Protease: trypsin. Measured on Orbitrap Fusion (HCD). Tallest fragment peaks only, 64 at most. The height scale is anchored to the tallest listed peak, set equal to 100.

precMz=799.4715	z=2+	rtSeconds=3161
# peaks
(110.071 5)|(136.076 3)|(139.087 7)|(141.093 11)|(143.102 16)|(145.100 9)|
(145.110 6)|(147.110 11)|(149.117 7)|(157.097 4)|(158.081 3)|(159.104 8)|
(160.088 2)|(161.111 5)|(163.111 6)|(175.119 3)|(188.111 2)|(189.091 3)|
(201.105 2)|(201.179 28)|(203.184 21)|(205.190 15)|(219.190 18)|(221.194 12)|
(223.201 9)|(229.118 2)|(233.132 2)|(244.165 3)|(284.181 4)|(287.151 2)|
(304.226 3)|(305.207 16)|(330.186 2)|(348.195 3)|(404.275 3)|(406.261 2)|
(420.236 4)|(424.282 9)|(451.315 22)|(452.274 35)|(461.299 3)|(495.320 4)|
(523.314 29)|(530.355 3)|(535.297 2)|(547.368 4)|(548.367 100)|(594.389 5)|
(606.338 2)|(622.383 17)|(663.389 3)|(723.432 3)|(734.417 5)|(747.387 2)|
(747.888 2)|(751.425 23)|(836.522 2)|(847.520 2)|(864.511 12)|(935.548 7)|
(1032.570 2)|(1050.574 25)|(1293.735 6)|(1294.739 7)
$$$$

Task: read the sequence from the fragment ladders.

The 2+ precursor ion, m/z 799.4715, has neutral mass 1596.928 Da.

y ions read from the C-terminal end; the starting point is water plus a proton (19.018):
y1 451.315: +432.297 = K(+304.21)
y2 548.367: +97.052 = P
y3 663.389: +115.022 = D
y4 734.417: +71.028 = A
y5 847.520: +113.103 = L/I
Interval from the last y ion to the full peptide (MH+): 750.42 = a stretch of undetermined residues

Beginning at a proton (1.007), read the b ions from the N-terminus:
b1 452.274: +451.267 = F with the terminal +304.21
b2 523.314: +71.040 = A
b3 622.383: +99.069 = V
b4 751.425: +129.042 = E
b5 864.511: +113.086 = L/I
b6 935.548: +71.037 = A
b7 1050.574: +115.026 = D
Between the last b ion and the whole peptide (MH+ - H2O): 529.35 = a gap, perhaps K(+304.21) + P

Record: peptide (itraq8)-FAVELADPK(itraq8), matched; mass 1596.934 Da, calculated. The mass differences alone cannot distinguish L from I.

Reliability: 99%
Peak identities:
451.315  y(1)
548.367  y(2)
663.389  y(3)
734.417  y(4)
847.520  y(5)
452.274  b(1)
523.314  b(2)
622.383  b(3)
751.425  b(4)
864.511  b(5)
935.548  b(6)
1050.574  b(7)
530.355  y(2)-H2O
1032.570  b(7)-H2O
424.282  a(1)
495.320  a(2)
594.389  a(3)
723.432  a(4)
229.118  internal VE